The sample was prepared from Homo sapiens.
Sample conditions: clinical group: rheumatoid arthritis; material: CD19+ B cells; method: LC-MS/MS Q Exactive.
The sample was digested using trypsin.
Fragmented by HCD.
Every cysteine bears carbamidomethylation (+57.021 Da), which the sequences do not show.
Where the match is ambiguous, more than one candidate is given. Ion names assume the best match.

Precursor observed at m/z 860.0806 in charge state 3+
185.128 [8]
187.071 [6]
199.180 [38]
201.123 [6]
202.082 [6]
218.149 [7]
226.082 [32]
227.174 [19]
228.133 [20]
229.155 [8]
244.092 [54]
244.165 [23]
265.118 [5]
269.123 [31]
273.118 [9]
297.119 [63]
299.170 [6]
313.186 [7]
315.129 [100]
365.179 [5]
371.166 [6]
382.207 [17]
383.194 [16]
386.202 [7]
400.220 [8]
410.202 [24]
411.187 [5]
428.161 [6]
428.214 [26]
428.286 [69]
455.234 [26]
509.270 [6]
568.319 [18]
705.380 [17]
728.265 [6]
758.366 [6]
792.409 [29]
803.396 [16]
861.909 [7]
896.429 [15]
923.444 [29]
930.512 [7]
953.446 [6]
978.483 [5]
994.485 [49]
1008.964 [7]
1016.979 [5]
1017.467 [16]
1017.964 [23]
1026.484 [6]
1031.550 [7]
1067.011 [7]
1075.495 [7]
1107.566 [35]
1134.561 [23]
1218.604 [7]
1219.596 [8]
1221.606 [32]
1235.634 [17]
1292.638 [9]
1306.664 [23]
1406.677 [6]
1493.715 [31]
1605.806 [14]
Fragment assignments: internal AL 185.128, internal AD 187.071, b2-H2O 226.082, internal VQ 228.133, b2 244.092, b3-H2O 297.119, internal NAL 299.170, internal AQL 313.186, b3 315.129, internal GNQA 371.166, a4 400.220, b4-H2O 410.202, b4-NH3 411.187, b4 428.214, y4 455.234, b5-H2O 509.270, y5 568.319, y6 705.380, y7 792.409, y15 2+ 803.396, y17 2+ 896.429, y8 923.444, y9 994.485, y19-H2O 2+ 1016.979, y19-NH3 2+ 1017.467, y19-NH3 2+ 13C 1017.964, y10 1107.566, y11-NH3 1218.604, y11 1235.634, y12 1306.664
Suggested sequence: ENALVQMADGNQAQLAMSHLNGHK at M+1
Estimated probability: 0.90
PTMs: none; Molecular formula: C106H173N35O36S2; Protein match: Polypyrimidine tract-binding protein 1 (PTBP1, P26599); Organism: Homo sapiens; Neutral mass: 2577.220 Da (M+1 peak)